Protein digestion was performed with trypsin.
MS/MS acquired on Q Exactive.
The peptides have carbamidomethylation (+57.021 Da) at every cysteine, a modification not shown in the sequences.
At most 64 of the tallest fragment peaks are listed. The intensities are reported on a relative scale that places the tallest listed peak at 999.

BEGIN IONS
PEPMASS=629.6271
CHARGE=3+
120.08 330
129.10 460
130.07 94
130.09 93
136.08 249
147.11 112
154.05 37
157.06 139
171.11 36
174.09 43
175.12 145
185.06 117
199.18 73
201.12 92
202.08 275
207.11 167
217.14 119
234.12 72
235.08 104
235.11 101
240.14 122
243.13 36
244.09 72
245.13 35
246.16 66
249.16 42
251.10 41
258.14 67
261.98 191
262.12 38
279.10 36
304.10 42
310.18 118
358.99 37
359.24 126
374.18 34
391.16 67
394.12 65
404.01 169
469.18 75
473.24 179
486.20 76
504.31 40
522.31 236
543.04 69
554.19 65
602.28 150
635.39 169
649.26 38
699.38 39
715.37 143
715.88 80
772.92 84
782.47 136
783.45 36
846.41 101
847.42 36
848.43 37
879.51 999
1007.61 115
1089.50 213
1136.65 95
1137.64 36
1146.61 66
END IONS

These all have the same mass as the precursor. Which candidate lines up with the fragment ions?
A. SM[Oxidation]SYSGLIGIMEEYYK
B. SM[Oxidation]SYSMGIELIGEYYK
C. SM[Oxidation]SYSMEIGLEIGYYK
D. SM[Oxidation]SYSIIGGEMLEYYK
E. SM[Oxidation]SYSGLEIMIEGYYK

Answer: D (SM[Oxidation]SYSIIGGEMLEYYK). Matching b and y ions: 5 for A, 5 for B, 4 for C, 8 for D and 4 for E.

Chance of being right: 99%
Peak annotations:
129.10 y1-H2O
130.09 y1-NH3
136.08 Y immonium
147.11 y1
235.08 b2
244.09 internal GGE
304.10 b3-H2O
310.18 y2
374.18 internal EML
473.24 y3
554.19 b5-H2O
602.28 y4
715.37 y5
846.41 y6
1089.50 y9